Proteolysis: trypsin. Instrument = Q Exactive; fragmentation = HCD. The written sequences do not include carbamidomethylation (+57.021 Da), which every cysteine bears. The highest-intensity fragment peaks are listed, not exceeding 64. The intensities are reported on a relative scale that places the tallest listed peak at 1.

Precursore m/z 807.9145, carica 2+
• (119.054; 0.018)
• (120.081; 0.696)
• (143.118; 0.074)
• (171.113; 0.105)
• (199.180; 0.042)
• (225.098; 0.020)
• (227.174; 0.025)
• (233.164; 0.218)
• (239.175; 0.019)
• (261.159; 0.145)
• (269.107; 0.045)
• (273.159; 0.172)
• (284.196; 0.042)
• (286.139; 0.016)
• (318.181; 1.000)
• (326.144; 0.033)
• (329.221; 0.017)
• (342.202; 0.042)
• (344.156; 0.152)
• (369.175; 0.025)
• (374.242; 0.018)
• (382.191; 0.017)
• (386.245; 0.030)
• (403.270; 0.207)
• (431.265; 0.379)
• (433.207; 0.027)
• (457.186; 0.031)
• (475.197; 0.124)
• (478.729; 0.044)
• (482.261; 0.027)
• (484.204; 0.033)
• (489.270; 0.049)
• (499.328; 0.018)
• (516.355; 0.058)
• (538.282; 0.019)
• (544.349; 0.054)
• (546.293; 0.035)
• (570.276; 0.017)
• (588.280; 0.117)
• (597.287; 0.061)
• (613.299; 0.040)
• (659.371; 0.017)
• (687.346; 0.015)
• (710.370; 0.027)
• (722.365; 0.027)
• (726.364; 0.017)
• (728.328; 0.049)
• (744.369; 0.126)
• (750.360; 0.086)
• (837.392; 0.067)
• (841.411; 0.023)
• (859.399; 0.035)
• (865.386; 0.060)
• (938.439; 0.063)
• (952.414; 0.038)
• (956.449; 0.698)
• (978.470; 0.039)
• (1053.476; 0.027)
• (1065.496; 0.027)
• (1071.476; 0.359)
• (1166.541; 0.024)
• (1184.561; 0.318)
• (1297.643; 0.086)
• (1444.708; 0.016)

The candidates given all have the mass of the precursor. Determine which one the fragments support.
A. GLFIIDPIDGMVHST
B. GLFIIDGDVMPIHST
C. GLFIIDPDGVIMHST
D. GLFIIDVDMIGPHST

Choice C, GLFIIDPDGVIMHST.

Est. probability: 0.99
Peak assignments: 120.081 = imm F | 143.118 = a2+ | 171.113 = b2+ | 199.180 = internal-II-CO | 225.098 = internal-HS | 227.174 = internal-II | 233.164 = internal-LF-CO | 261.159 = internal-LF | 269.107 = internal-MH | 318.181 = b3+ | 326.144 = y3-H2O+ | 342.202 = internal-IID | 344.156 = y3+ | 369.175 = internal-PDGV | 374.242 = internal-LFI | 382.191 = internal-IMH | 403.270 = a4+ | 431.265 = b4+ | 457.186 = y4-H2O+ | 475.197 = y4+ | 478.729 = y9++ | 482.261 = internal-PDGVI | 489.270 = internal-FIID | 516.355 = a5+ | 544.349 = b5+ | 570.276 = y5-H2O+ | 588.280 = y5+ | 613.299 = internal-PDGVIM | 659.371 = b6+ | 687.346 = y6+ | 726.364 = y7-H2O+ | 744.369 = y7+ | 859.399 = y8+ | 938.439 = y9-H2O+ | 956.449 = y9+ | 1071.476 = y10+ | 1166.541 = y11-H2O+ | 1184.561 = y11+ | 1297.643 = y12+ | 1444.708 = y13+